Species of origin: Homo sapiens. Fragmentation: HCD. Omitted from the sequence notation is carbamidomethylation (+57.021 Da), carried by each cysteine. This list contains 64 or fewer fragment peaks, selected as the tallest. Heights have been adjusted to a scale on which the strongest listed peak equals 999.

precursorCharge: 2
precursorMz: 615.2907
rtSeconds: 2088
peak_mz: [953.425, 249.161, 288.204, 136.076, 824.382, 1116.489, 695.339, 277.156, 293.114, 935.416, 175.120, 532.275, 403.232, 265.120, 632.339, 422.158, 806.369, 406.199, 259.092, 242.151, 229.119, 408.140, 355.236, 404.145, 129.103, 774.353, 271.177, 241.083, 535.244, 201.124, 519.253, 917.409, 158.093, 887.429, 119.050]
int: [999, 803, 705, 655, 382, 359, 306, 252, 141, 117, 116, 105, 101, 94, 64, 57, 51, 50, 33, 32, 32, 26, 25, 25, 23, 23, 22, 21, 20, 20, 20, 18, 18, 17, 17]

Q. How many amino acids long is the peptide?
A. A total of 9 residues.

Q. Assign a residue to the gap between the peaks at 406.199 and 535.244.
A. The gap amounts to 129.045; the matching residue is glutamate (E) at residue mass 129.043.

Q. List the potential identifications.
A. IYEEYEDIR (almost certain)

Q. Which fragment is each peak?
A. 953.43 = y7, 249.16 = a2, 288.20 = y2, 136.08 = imm. Y, 824.38 = y6, 1116.49 = y8, 695.34 = y5, 277.16 = b2, 293.11 = internal-YE, 935.42 = y7-H2O, 175.12 = y1, 532.28 = y4, 403.23 = y3, 265.12 = internal-YE-CO, 422.16 = internal-YEE, 806.37 = y6-H2O, 406.20 = b3, 259.09 = internal-EE, 229.12 = internal-DI, 408.14 = internal-YED, 404.15 = internal-YEE-H2O, 271.18 = y2-NH3, 241.08 = internal-EE-H2O, 535.24 = b4, 201.12 = internal-DI-CO, 158.09 = y1-NH3

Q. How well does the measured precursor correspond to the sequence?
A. Using the theoretical m/z of 615.2879, one obtains an error of +4.6 ppm.

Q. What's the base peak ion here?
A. m/z 953.425 represents y7, namely the last 7 residues (EEYEDIR), charge 1+.